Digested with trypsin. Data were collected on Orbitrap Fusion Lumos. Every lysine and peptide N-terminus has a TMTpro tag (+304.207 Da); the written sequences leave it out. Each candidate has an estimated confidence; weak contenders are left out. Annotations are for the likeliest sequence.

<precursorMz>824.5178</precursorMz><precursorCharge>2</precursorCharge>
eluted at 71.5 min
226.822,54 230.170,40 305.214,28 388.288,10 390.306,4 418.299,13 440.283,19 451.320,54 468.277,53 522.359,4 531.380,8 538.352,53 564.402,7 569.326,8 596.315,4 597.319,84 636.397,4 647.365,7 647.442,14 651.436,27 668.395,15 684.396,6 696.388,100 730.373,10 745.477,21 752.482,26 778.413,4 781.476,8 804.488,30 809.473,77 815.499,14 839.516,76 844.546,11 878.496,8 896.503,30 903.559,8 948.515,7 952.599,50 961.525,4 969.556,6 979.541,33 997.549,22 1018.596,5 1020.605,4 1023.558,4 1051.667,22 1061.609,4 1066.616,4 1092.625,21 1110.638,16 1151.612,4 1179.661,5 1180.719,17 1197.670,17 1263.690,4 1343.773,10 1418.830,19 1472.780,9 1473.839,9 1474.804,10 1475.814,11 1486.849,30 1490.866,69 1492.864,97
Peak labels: 451.320: y1 +K; 522.359: y2 +A; 636.397: y3 +N; 804.488: y5 +PA; 903.559: y6 +V; 418.299: b1 +I; 531.380: b2 +L; 745.477: b4 +VD; 844.546: b5 +V; 390.306: a1; 305.214: cleaved tag
Peptide call: ILVDVPANAK
Estimated probability: 90%
Chemical formula: C63[13C]14H132N14[15N]4O20 | Calculated mass: 1647.0216 Da | Observed mass: 1647.021 Da | Cleavage: one end was not made by the enzyme | Order not fixed by the main ion series: V3-D4, P6-A7